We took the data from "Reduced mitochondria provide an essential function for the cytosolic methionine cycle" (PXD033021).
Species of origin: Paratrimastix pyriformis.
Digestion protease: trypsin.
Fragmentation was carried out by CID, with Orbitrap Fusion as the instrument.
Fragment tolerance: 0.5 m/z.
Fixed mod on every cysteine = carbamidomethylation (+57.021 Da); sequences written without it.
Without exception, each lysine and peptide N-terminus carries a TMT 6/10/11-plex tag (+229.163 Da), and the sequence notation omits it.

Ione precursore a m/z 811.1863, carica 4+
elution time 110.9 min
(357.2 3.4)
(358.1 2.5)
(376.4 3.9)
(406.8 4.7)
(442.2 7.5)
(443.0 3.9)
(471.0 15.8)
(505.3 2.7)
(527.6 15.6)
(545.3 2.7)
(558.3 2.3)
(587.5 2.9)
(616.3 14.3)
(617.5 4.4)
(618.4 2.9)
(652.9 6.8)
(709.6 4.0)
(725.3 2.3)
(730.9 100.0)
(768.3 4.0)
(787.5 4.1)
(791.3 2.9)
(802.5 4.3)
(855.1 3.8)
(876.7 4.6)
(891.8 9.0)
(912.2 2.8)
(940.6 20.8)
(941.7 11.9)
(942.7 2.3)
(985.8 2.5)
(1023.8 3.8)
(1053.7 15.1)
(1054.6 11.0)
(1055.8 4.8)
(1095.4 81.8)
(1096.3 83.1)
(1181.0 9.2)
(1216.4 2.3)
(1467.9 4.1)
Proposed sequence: MAIAPVAGIPQQQMQM(+15.99)QPAPVEHAVVVR, probability 0.65 / MAIAPVAGIPQQQM(+15.99)QMQPAPVEHAVVVR, probability 0.20
Organism: Paratrimastix pyriformis
Marked peaks (best match): 730.9: y19 3+, 1095.4: y19 2+, 940.6: b8, 471.0: b8 2+, 527.6: b9 2+, 1053.7: b9, 616.3: b4, 941.7: b8 M+1, 1054.6: b9 M+1, 617.5: b4 M+1, 587.5: y11 2+, 545.3: b3